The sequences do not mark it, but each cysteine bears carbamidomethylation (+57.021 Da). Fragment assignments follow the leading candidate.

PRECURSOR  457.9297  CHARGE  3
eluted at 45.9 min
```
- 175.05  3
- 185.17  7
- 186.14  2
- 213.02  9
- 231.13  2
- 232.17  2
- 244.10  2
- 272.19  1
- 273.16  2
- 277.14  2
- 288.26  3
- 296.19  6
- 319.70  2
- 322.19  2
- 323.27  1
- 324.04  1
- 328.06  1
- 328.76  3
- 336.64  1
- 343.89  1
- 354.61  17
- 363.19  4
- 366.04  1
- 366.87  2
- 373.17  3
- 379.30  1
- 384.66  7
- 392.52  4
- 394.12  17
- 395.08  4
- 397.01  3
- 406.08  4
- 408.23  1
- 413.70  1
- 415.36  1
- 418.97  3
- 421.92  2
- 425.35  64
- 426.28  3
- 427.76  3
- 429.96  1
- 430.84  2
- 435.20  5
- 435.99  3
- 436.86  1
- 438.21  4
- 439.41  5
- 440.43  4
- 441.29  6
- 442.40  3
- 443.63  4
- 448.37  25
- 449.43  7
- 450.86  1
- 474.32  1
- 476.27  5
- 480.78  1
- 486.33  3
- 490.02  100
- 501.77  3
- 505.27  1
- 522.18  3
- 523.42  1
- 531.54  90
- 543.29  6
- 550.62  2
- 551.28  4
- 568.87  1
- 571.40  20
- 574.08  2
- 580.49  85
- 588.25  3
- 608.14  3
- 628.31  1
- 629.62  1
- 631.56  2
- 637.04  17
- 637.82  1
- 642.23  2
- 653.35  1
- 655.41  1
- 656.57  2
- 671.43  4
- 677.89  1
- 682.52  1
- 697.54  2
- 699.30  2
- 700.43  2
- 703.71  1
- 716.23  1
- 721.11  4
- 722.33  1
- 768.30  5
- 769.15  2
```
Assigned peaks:
ion	m/z
y1 +R	175.05
y3 +TP	373.17
y4 +L	486.33
y5 +G	543.29
y9^2	490.02
y10^2 +T(ph)	580.49
y11^2 +L	637.04
b2 +VL	213.02
b3 +T(ph)	394.12
b5 +PP	588.25
y10-98^2	531.54
y10-18^2	571.40
y10-98^3	354.61
b3-98	296.19
b10-98^2	501.77
a2	185.17
p-98^3	425.35
b3 13C	395.08
Ranked matches: {"VLT(ph)PPKLGLTPR": "confident, 99%"}
Formula: C60H107N16O18P
Calculated mass: 1370.7687 Da
Precursor mass error: -1.0 ppm
Measured neutral mass: 1370.767 Da

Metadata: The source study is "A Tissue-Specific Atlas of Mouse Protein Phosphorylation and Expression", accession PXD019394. The sample was taken from Mus musculus. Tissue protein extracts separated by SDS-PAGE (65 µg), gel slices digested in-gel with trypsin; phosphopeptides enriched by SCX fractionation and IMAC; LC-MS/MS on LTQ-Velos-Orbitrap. Experimental condition: run type: fraction series; material: testis; extract: phosphopeptides, SCX-IMAC enrichment; fraction: 8. The digest was prepared with trypsin. Fragmentation mode: CID. Fragments were measured at unit resolution, so match them within 0.5 m/z.